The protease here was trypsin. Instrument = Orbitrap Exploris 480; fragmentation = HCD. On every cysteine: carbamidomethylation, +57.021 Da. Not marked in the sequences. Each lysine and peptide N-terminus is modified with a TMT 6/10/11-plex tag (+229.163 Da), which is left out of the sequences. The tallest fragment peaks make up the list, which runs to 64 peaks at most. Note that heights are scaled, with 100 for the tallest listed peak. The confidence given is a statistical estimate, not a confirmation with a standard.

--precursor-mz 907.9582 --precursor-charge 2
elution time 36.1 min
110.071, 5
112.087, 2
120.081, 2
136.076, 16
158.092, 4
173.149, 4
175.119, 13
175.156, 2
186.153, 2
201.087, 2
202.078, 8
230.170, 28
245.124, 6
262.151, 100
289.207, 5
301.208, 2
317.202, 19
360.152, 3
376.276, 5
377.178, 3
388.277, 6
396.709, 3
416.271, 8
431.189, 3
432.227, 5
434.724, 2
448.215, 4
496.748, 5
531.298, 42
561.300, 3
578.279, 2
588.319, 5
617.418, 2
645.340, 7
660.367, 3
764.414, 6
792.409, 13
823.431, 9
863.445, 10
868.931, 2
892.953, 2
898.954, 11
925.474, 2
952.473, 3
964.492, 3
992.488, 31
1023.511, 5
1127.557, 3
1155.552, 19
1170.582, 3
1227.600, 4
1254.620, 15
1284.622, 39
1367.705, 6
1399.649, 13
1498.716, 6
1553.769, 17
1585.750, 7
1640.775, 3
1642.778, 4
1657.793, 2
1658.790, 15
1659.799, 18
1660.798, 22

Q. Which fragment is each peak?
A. 175.119 (y1) | 262.151 (y2) | 377.178 (y3) | 448.215 (y4) | 561.300 (y5) | 660.367 (y6) | 823.431 (y7) | 952.473 (y8) | 1023.511 (y9) | 1170.582 (y10) | 1227.600 (y11) | 1284.622 (y12) | 1399.649 (y13) | 1498.716 (y14) | 317.202 (b1) | 416.271 (b2) | 531.298 (b3) | 588.319 (b4) | 645.340 (b5) | 792.409 (b6) | 863.445 (b7) | 992.488 (b8) | 1155.552 (b9) | 1254.620 (b10) | 1367.705 (b11) | 1553.769 (b13) | 158.092 (y1-NH3) | 245.124 (y2-NH3) | 360.152 (y3-NH3) | 431.189 (y4-NH3) | 289.207 (a1) | 388.277 (a2) | 764.414 (a6) | 964.492 (a8) | 1127.557 (a9) | 898.954 (precursor-H2O 2+) | 201.087 (internal AE) | 112.087 (imm. R-NH3) | 120.081 (imm. F) | 136.076 (imm. Y) | 230.170 (tag ion)

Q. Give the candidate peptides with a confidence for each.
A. SVDGGFAEYVIADSR
Conf.: 0.99
Alternatives: -

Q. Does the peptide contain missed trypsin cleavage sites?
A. Count: 0.

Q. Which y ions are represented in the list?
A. y1, y2, y3, y4, y5, y6, y7, y8, y9, y10, y11, y12, y13 and y14.